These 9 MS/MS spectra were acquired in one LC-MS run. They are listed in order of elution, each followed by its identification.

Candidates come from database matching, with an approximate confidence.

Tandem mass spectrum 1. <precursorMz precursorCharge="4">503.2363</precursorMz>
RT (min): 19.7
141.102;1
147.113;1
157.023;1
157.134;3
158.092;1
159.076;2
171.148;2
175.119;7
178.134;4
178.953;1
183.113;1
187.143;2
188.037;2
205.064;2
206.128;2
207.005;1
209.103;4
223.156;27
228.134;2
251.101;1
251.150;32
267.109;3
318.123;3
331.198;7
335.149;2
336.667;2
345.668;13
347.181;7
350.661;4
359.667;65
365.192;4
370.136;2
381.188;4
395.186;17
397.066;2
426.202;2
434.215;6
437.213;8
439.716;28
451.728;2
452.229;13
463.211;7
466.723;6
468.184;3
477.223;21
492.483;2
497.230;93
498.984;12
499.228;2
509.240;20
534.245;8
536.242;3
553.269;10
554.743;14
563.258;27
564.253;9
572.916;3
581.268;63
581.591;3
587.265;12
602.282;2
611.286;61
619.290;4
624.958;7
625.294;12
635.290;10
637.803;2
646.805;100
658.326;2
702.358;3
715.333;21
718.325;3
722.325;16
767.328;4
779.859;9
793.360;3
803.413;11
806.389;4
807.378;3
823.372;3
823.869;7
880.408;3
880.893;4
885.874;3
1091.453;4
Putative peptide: HLNSEHALDDRSTAQC[Carbamidomethyl]R - 0.99
Mass error: +1.4 ppm
Backbone bonds with an ion: 16 of 16
Organism: Homo sapiens
Order not shown by the fragments: none
Marked peaks: y1-NH3 = 158.092; y1 = 175.119; int HA = 209.103; a2 = 223.156; int LN = 228.134; b2 = 251.150; int EH = 267.109; y2-NH3 = 318.123; y2 = 335.149; b3-H2O = 347.181; b6-H2O^2+ = 350.661; b6^2+ = 359.667; b3 = 365.192; b7^2+ = 395.186; b4-H2O = 434.215; int HALD = 437.213; y7^2+ = 439.716; b8^2+ = 451.728; b4 = 452.229; y3 = 463.211; int NSEH = 468.184; y12^3+ = 477.223; y8^2+ = 497.230; prec-NH3^4+ = 498.984; b9^2+ = 509.240; y4 = 534.245; a5 = 553.269; y9^2+ = 554.743; b5-H2O = 563.258; b5 = 581.268; y15^3+ = 587.265; y10-H2O^2+ = 602.282; y10^2+ = 611.286; y16^3+ = 624.958; y16^3+ isotope = 625.294; y5 = 635.290; y11-H2O^2+ = 637.803; y11^2+ = 646.805; y12^2+ = 715.333; b6 = 718.325; y6 = 722.325; y13^2+ = 779.859; y14^2+ = 823.372; y9-NH3 = 1091.453

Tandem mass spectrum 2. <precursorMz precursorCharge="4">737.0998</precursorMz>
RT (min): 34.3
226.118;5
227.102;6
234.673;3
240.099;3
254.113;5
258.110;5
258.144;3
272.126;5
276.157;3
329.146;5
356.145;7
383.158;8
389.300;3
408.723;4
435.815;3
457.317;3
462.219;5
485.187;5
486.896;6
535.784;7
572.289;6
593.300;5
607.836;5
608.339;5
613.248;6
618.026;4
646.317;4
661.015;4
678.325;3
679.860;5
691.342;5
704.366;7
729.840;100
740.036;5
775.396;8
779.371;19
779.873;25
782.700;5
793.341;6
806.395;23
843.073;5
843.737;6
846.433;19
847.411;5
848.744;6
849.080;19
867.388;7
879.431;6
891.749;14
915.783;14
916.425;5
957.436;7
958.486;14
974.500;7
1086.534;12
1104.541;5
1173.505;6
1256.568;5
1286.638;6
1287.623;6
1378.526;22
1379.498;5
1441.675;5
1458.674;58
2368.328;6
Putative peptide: EAAEQAERSQSSIVPEEEQAANKGEEK as its M+1 isotope - 0.90
Backbone bonds with an ion: 12 of 26
Organism: Homo sapiens
Order not shown by the fragments: E1-A3, Q5-S11, S12-I13, P15-E18, N22-K23, E26-K27
Marked peaks: int PE = 227.102; int EQ-H2O = 240.099; b3-H2O = 254.113; int EQ = 258.110; y2-H2O = 258.144; b3 = 272.126; y2 = 276.157; int AEQ = 329.146; int PEE = 356.145; b4-H2O = 383.158; y4 = 462.219; int PEEE = 485.187; y13^3+ = 486.896; int PEEEQ = 613.248; y6 = 704.366; y13^2+ = 729.840; y7 = 775.396; y14^2+ = 779.371; y14^2+ isotope = 779.873; y8 = 846.433; b24^3+ = 847.411; y23^3+ = 848.744; y23^3+ isotope = 849.080; b8-H2O = 867.388; y16^2+ = 879.431; y24^3+ = 891.749; y9 = 974.500; y13 = 1458.674

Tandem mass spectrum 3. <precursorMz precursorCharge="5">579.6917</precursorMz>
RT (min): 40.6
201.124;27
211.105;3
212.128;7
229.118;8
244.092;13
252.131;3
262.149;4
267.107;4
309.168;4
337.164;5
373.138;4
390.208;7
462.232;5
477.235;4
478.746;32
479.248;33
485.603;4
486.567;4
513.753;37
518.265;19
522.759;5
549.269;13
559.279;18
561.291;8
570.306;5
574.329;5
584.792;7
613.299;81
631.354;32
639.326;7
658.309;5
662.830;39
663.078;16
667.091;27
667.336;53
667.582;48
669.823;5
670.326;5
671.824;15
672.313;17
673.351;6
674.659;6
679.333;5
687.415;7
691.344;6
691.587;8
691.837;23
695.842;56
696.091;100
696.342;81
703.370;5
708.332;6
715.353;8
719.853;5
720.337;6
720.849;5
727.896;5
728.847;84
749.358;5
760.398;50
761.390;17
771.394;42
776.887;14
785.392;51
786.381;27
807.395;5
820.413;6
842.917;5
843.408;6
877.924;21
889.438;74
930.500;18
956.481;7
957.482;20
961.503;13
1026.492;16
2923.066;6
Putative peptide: LDNARQSAERNSNLVGAAHEELQQSR as its M+1 isotope - 0.90
Backbone bonds with an ion: 16 of 25
Organism: Homo sapiens
Order not shown by the fragments: L1-D2, N3-R5, Q6-S7, A8-S12, S25-R26
Marked peaks: a2 = 201.124; b2-H2O = 211.105; b2 = 229.118; y2 = 262.149; int HE = 267.107; int GAAH = 337.164; y3 = 390.208; y8^2+ = 513.753; y4 = 518.265; y9^2+ = 549.269; b5 = 570.306; y10^2+ = 584.792; y11^2+ = 613.299; y5 = 631.354; y12^2+ = 662.830; b12^2+ = 671.824; b13-H2O^2+ = 719.853; b13-NH3^2+ = 720.337; b13^2+ = 728.847; y6 = 760.398; b14-NH3^2+ = 776.887; b7 = 785.392; y7 = 889.438; y8 = 1026.492

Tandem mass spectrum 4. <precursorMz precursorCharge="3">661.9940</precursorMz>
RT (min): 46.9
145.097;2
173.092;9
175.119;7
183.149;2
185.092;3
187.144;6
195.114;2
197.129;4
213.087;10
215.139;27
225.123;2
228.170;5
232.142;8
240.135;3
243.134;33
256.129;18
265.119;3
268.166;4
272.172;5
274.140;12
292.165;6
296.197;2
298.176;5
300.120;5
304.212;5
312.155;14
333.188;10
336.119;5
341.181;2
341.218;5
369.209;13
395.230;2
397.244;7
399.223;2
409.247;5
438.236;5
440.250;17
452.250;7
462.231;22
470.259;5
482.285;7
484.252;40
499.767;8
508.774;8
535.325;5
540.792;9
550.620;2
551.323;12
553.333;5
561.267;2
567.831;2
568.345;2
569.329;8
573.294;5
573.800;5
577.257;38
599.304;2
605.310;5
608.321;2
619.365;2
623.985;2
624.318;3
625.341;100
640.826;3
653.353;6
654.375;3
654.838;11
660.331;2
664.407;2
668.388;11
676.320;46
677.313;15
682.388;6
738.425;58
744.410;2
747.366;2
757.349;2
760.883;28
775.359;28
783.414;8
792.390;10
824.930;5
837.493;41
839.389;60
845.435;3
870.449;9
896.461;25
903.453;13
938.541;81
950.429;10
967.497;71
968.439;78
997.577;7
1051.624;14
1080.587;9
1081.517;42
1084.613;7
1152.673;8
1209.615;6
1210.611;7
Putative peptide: DGYKPDVKIEYVDETGR - 0.99
Mass error: +0.8 ppm
Backbone bonds with an ion: 13 of 16
Organism: Homo sapiens
Order not shown by the fragments: D1-Y3, D6-V7
Marked peaks: y1 = 175.119; y2 = 232.142; int PDV = 312.155; y3 = 333.188; b3 = 336.119; int KPD = 341.181; int KPDV = 440.250; y4 = 462.231; b9-H2O^2+ = 499.767; b9^2+ = 508.774; int PDVKI = 553.333; b5 = 561.267; b10^2+ = 573.294; b10^2+ isotope = 573.800; y5 = 577.257; y10^2+ = 605.310; y6 = 676.320; a7 = 747.366; b7-H2O = 757.349; y13^2+ = 760.883; b7 = 775.359; y14^2+ = 824.930; y7 = 839.389; b8 = 903.453; y8-H2O = 950.429; y8 = 968.439; y9 = 1081.517; y10 = 1209.615; y10 isotope = 1210.611

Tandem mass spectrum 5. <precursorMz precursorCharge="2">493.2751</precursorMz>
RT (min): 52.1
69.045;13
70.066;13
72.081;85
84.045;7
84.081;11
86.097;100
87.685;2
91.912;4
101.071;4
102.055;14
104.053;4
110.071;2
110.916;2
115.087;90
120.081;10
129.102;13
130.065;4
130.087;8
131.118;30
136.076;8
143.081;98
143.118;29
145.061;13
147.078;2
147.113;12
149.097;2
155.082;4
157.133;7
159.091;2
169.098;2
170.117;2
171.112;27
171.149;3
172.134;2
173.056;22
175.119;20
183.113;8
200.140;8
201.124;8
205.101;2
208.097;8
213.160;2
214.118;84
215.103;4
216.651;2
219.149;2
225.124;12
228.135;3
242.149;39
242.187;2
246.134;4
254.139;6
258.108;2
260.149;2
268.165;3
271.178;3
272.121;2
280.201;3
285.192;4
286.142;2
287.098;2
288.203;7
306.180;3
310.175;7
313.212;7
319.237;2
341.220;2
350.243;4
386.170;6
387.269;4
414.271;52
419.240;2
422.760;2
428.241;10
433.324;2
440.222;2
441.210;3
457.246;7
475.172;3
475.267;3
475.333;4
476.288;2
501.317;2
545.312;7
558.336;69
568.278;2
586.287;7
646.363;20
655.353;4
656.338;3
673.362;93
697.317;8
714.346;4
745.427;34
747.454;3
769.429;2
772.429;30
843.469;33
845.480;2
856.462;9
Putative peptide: [Carbamyl]-VAVDGNVIR - 0.99
Mass error: +0.4 ppm
Backbone bonds with an ion: 8 of 8
Organism: Homo sapiens
Order not shown by the fragments: none
Marked peaks: V immonium = 72.081; L/I immonium = 86.097; a1 = 115.087; b1 = 143.081; int AV-CO = 143.118; int DG-CO = 145.061; int AV = 171.112; int DG = 173.056; y1 = 175.119; int VI = 213.160; b2 = 214.118; int VD = 215.103; y2-NH3 = 271.178; a3 = 285.192; int AVD = 286.142; int DGN = 287.098; y2 = 288.203; y3 = 387.269; y4 = 501.317; y5 = 558.336; y6-H2O = 655.353; y6-NH3 = 656.338; y6 = 673.362; y7 = 772.429; y8 = 843.469

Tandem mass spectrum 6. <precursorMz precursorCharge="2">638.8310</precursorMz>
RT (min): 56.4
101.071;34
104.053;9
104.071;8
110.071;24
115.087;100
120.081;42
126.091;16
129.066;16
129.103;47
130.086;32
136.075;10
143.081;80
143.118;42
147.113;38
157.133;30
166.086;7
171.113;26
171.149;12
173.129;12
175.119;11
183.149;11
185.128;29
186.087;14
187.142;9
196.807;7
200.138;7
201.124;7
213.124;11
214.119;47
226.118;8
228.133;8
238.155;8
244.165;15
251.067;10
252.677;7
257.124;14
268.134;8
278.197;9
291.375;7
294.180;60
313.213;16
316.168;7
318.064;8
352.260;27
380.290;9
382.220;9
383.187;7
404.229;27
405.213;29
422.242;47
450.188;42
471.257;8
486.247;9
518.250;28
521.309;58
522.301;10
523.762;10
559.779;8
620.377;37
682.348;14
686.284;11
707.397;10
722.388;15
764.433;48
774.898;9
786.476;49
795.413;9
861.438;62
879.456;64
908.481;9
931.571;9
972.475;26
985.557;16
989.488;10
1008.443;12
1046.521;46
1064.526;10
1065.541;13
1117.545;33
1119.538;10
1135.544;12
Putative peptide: [Acetyl]-VAGQDGSVVQFK - 0.99
Mass error: +1.2 ppm
Backbone bonds with an ion: 9 of 11
Order not shown by the fragments: V1-A2, G3-Q4
Marked peaks: Q immonium = 101.071; F immonium = 120.081; y1-H2O = 129.103; y1-NH3 = 130.086; y1 = 147.113; a2 = 185.128; b2 = 213.124; int AGQ = 257.124; y2 = 294.180; y3-H2O = 404.229; y3-NH3 = 405.213; y3 = 422.242; y4 = 521.309; y10-H2O^2+ = 523.762; y11-NH3^2+ = 559.779; y5 = 620.377; y6 = 707.397; y7 = 764.433; y8-H2O = 861.438; y8 = 879.456; y9-H2O = 989.488; y10-H2O = 1046.521; y10 = 1064.526; y11-H2O = 1117.545

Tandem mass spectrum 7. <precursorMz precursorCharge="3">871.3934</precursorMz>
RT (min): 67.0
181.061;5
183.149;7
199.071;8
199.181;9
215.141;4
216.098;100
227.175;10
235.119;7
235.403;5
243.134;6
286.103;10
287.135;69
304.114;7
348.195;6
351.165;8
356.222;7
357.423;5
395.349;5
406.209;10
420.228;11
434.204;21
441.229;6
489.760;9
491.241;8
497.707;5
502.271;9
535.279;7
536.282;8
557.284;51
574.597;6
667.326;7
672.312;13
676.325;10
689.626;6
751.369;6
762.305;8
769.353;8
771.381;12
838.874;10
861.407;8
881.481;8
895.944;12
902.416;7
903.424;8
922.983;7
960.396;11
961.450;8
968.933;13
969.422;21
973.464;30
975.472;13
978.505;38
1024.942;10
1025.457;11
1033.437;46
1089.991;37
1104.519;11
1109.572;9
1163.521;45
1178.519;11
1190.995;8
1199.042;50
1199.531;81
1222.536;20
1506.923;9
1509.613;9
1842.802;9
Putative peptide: SQAFIEMETREDAMAMVDHC[Carbamidomethyl]LK - 0.99
Mass error: +1.7 ppm
Backbone bonds with an ion: 13 of 21
Organism: Homo sapiens
Order not shown by the fragments: S1-Q2, M7-E8, T9-A13, C20-K22
Marked peaks: b2-NH3 = 199.071; int IE-CO = 215.141; b2 = 216.098; int IE = 243.134; b3 = 287.135; a4 = 406.209; y3 = 420.228; b4 = 434.204; y4 = 557.284; y5 = 672.312; b6 = 676.325; y6 = 771.381; y14^2+ = 838.874; y7 = 902.416; y7 isotope = 903.424; y16-NH3^2+ = 960.396; y16^2+ = 968.933; y8 = 973.464; y17-NH3^2+ = 1024.942; y17^2+ = 1033.437; y18^2+ = 1089.991; y9 = 1104.519; y19^2+ = 1163.521; y20^2+ = 1199.042

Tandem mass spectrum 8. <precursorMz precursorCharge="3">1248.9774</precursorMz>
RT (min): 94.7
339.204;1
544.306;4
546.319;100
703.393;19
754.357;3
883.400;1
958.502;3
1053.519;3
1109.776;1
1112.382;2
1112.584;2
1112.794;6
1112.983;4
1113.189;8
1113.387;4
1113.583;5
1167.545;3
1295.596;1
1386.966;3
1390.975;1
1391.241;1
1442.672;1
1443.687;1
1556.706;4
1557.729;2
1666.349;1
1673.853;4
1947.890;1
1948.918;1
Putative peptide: [Carbamyl]-LNKPFLFDTKPLIVQYEVNFQNGIEC[Carbamidomethyl]GGAYVK - 0.90
Mass error: +2.2 ppm
Backbone bonds with an ion: 9 of 31
Organism: Homo sapiens
Order not shown by the fragments: L1-K3, P4-Q15, Y16-V18, G23-I24, C26-K32
Marked peaks: y7 = 754.357; y8 = 883.400; y10 = 1053.519; y11 = 1167.545; y12 = 1295.596; y13 = 1442.672; y13 isotope = 1443.687; y14 = 1556.706; y29^2+ = 1673.853; y17 = 1947.890

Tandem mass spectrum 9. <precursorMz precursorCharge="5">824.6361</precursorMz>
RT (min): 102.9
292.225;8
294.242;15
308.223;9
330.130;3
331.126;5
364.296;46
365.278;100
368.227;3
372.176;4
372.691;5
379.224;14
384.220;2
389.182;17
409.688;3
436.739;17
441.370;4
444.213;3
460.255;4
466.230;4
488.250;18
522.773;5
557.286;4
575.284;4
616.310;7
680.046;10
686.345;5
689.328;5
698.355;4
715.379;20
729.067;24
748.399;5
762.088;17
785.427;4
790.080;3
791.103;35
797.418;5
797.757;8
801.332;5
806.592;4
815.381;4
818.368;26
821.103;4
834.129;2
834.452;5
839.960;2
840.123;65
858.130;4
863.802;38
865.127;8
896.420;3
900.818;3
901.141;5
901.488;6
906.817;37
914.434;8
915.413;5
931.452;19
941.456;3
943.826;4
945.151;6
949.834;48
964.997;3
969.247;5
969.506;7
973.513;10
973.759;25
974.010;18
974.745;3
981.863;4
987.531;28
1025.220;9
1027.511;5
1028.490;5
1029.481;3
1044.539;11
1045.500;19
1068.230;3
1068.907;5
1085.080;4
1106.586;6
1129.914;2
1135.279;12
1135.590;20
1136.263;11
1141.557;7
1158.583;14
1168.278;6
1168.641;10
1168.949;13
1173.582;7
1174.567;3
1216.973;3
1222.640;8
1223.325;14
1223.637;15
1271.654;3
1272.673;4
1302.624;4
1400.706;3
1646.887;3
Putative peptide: NLPQYVSNELLEEAFSVFGQVERAVVIVDDRGRPSGK as its M+1 isotope - 0.90
Backbone bonds with an ion: 16 of 36
Organism: Homo sapiens
Order not shown by the fragments: N1-Q4, S7-N8, G19-D29, R31-K37
Marked peaks: int EEA = 330.130; int SNE = 331.126; int LEE = 372.176; y7^2+ = 379.224; int PQY = 389.182; y8^2+ = 436.739; int SNEL = 444.213; int PQYV = 488.250; int PQYVS = 575.284; b5 = 616.310; y19^3+ = 680.046; int PQYVSN = 689.328; b6-NH3 = 698.355; b6 = 715.379; y20^3+ = 729.067; y21^3+ = 762.088; y22^3+ = 791.103; y23^3+ = 840.123; y24^3+ = 863.802; y25^3+ = 906.817; y26^3+ = 949.834; y27^3+ = 987.531; y28^3+ = 1025.220; b9 = 1045.500; y29^3+ = 1068.230; b10-NH3 = 1141.557; b10 = 1158.583; y32^3+ = 1168.278; y33^3+ = 1222.640; b11 = 1271.654; b12 = 1400.706

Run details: Organism of origin: Homo sapiens. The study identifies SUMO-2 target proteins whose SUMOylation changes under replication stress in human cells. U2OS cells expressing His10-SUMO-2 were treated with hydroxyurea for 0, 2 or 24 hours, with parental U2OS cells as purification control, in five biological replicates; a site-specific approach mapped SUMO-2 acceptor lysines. Sample details: strain: U2OS; treatment: untreated; time: 0 h; extract: His10-SUMO-2 conjugate purification (denaturing). Digested with trypsin. Fragmentation: HCD.